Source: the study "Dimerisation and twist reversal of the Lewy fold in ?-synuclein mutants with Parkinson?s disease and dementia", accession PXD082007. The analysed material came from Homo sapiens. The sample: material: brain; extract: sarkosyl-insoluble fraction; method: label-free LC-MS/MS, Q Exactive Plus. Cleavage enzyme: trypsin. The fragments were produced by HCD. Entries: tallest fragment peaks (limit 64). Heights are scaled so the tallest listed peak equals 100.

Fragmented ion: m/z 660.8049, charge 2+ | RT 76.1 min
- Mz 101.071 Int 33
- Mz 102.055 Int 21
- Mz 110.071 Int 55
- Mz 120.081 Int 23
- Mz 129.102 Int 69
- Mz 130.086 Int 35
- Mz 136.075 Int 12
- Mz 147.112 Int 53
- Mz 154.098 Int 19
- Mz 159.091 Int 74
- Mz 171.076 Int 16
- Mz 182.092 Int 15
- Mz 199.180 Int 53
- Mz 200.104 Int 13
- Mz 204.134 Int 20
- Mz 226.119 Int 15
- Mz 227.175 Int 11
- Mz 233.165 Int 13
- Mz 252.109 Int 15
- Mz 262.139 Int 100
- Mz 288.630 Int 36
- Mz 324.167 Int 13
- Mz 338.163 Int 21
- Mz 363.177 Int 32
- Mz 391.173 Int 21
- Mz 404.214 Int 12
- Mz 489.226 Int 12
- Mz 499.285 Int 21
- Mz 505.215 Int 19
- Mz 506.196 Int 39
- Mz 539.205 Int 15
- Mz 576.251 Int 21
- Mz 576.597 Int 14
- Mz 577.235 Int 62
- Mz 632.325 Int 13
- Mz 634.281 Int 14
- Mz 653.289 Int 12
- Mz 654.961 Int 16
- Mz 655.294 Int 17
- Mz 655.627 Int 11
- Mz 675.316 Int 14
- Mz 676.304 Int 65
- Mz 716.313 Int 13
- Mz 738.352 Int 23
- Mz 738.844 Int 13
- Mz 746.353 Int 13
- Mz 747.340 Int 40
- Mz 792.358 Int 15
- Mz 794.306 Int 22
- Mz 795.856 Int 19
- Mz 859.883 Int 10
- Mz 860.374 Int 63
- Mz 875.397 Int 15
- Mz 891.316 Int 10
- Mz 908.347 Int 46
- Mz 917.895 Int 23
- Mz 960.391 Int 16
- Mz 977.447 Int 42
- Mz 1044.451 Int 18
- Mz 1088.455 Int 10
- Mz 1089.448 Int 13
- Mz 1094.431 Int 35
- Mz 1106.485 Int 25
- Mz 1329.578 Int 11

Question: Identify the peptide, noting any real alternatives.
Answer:
* LLWNC(cam)NSNDGK (99%)

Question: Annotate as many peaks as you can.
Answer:
129.102 y1-H2O
130.086 y1-NH3
147.112 y1
159.091 W immonium
199.180 a2
204.134 y2
227.175 b2
252.109 y5-NH3²⁺
539.205 y9-NH3²⁺
634.281 y6
794.306 y7
891.316 y8-NH3
908.347 y8
1094.431 y9

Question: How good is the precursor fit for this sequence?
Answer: m/z calculated: 660.8037. Resulting error: +1.8 ppm.

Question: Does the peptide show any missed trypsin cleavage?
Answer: No, none.